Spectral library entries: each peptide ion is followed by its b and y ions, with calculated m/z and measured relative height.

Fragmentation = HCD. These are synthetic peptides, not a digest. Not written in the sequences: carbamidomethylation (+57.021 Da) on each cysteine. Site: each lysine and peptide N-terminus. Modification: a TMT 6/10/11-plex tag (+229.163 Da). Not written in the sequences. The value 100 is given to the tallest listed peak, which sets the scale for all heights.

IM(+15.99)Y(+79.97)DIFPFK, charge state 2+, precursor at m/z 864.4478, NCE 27
343.2543 30 b1
376.2757 35 y1
490.2897 6 b2
523.3442 4 y2
620.3969 100 y3
693.3243 2 y8^2
733.3193 3 b3
767.4653 26 y4
848.3463 40 b4
880.5494 47 y5
961.4304 15 b5
995.5764 3 y6
1108.4988 48 b6
1238.6060 4 y7
1352.6199 10 b8
1385.6414 11 y8

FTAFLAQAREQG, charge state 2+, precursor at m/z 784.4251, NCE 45
204.0979 6 y2
333.1405 2 y3
377.2386 52 b1
478.2863 46 b2
489.2416 12 y4
549.3234 79 b3
560.2787 13 y5
688.3373 7 y6
696.3918 100 b4
759.3744 12 y7
809.4759 40 b5
872.4584 8 y8
880.5130 18 b6
1008.5716 4 b7
1019.5269 7 y9
1090.5640 11 y10
1191.6117 8 y11

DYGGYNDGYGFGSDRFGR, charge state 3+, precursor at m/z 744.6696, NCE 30
175.1190 17 y1
268.1586 61 y4^2
345.1971 26 b1
379.2088 9 y3
499.7438 4 y9^2
508.2605 9 b2
535.3099 4 y4
565.2819 9 b3
609.7861 100 y11^2
622.3034 22 b4
785.3668 13 b5
899.4097 4 b6
944.4059 9 y17^2
1014.4366 30 b7
1071.4581 9 b8

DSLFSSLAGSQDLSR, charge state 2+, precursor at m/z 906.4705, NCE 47
175.1190 78 y1
262.1510 18 y2
345.1971 100 b1
375.2350 76 y3
417.2092 7 y8^2
432.2292 90 b2
490.2620 7 y4
545.3132 54 b3
618.3206 2 y5
692.3817 24 b4
705.3526 2 y6
762.3741 5 y7
779.4137 15 b5
833.4112 4 y8
866.4457 16 b6
946.4952 2 y9
979.5298 4 b7
1033.5272 2 y10
1050.5669 1 b8
1107.5884 1 b9
1120.5593 3 y11
1267.6277 2 y12
1467.7438 2 y14